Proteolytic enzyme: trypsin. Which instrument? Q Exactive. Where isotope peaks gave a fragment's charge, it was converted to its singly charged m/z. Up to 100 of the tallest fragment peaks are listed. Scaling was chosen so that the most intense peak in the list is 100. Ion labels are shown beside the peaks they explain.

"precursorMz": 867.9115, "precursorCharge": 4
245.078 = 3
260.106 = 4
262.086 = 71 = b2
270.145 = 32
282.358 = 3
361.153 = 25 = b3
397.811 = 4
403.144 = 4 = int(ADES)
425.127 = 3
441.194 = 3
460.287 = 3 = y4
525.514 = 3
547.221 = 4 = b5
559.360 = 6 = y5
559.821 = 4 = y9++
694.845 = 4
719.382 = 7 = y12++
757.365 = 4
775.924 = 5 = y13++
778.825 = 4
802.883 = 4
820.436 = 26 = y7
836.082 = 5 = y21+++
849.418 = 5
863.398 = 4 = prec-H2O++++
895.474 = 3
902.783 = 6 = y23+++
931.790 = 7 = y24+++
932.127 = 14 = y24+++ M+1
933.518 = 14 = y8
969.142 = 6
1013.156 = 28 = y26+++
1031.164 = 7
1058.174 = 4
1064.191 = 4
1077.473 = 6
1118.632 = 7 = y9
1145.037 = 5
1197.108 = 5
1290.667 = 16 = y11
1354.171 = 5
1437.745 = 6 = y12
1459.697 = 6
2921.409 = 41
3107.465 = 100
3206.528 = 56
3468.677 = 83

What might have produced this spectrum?
TC[Carbamidomethyl]VADESAENC[Carbamidomethyl]DKSLHTLFGDK[Carbamidomethyl]LC[Carbamidomethyl]TVATLR
Estimated confidence: 90%

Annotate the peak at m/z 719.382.
The identity of the m/z 719.382 peak is y12++: the last 12 residues (FGDKLCTVATLR), charge 2+.